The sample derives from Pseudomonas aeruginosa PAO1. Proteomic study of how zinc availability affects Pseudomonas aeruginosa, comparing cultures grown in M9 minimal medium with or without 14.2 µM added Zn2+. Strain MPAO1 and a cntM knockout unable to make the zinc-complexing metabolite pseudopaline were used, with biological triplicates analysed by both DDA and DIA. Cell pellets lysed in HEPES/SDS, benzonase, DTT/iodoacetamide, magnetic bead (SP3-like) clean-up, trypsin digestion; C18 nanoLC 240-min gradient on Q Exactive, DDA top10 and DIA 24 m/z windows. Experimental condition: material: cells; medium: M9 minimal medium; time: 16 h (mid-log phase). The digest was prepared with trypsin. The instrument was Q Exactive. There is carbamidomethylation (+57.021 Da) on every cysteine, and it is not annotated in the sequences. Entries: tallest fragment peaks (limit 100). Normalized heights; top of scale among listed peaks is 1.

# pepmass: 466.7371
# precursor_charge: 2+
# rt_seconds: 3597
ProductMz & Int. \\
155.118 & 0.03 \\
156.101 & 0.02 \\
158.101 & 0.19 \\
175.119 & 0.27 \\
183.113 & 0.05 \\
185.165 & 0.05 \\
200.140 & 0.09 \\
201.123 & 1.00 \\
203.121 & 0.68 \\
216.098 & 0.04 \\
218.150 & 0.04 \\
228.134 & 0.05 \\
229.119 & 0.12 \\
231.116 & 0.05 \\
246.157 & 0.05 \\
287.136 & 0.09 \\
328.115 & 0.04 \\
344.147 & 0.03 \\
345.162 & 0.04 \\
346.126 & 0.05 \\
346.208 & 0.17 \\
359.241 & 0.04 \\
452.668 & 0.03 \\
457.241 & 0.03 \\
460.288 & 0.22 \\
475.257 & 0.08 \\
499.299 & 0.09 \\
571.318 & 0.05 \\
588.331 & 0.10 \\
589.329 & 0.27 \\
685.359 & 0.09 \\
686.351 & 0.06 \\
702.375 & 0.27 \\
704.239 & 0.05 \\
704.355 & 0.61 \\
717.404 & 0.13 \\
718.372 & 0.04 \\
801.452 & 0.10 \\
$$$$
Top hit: DLDETIAR - 0.99
Mods: none
Calculated mass: 931.4611 Da
Intensity explained: 52%
Backbone bonds with an ion: 6 of 7
Protein match: Restriction endonuclease subunit S (PA2734, Q9I0A8)
Organism: Pseudomonas aeruginosa
Peak labels:
175.119 → y1
201.123 → a2
229.119 → b2
246.157 → y2
328.115 → int(DET-H2O)
344.147 → b3
346.126 → int(DET)
359.241 → y3
460.288 → y4
571.318 → y5-H2O
589.329 → y5
686.351 → y6-H2O
704.355 → y6
Likely also present: MVNLEGAAK/2 at m/z 466.75, with y2 218.150, b2 231.116, b3 345.162, y4 346.208, y6 588.331, y7 702.375, y8 801.452